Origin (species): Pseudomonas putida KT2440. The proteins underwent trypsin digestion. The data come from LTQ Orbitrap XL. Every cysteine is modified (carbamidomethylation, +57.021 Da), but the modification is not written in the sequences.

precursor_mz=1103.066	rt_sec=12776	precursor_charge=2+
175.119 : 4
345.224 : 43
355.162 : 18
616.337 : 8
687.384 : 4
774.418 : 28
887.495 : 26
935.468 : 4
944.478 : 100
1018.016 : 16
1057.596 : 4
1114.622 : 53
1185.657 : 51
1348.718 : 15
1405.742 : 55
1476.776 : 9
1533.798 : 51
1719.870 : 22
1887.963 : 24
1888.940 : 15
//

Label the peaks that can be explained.
ion	m/z
y1	175.12
y3	345.22
int(PAGE)	355.16
y6	616.34
y7	687.38
y8	774.42
y9	887.50
y21-H2O++	935.47
y21++	944.48
y22++	1018.02
y11	1057.60
y12	1114.62
y13	1185.66
y14	1348.72
y15	1405.74
y16	1476.78
y17	1533.80
y19	1719.87
y21	1887.96

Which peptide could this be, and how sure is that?
GLFPAGEGAGYAGGILSAGVDGIR
Estimated confidence: 99%
Close rivals: n/a

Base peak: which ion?
m/z 944.478 corresponds to y21++, i.e. the last 21 residues (PAGEGAGYAGGILSAGVDGIR), charge 2+.

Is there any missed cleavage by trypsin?
Zero missed sites.

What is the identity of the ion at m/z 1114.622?
m/z 1114.622 represents y12, namely the last 12 residues (GGILSAGVDGIR), charge 1+.